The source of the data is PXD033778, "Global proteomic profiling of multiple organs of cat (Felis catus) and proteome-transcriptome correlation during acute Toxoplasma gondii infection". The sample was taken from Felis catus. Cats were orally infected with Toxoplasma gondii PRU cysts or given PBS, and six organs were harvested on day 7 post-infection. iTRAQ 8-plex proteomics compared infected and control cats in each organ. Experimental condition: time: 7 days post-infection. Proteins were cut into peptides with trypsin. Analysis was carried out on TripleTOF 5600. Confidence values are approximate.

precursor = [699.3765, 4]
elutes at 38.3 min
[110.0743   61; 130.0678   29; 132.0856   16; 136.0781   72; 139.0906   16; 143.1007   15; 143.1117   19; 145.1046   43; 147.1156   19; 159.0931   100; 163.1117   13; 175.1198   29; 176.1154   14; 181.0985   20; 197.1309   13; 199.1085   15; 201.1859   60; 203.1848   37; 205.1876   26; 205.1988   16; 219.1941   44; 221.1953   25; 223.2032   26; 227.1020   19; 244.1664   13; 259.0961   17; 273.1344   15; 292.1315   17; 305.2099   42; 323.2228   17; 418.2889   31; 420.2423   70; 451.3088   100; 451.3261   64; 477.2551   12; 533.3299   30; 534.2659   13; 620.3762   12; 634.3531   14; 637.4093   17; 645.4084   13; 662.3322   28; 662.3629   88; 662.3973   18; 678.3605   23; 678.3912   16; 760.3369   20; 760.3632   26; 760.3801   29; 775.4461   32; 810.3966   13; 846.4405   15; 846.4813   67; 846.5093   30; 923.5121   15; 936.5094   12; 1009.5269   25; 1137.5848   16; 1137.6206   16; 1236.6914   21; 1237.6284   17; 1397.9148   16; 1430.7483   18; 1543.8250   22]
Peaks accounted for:
451.3261,y1 +K[+304.2054]
637.4093,y2 +W
420.2423,b1 +[+304.2054]-D
533.3299,b2 +L
662.3629,b3 +E
775.4461,b4 +L
846.4813,b5 +A
1137.6206,b7 +YQ
1236.6914,b8 +V
1430.7483,b10 +HG
1543.8250,b11 +L
936.5094,b14²⁺ +LNT
620.3762,y2-NH3
678.3605,b9-H2O²⁺
136.0781,imm. Y
159.0931,imm. W
Plausible peptides:
1. [+304.2054]-DLELAYQVHGLLNTGDNWK[+304.2054]: high, 99%
Elemental formula: C112[13C]14H196N32[15N]2O37
Calculated mass: 2793.4911 Da
Precursor error: -5.1 ppm
Bonds covered: 12 of 18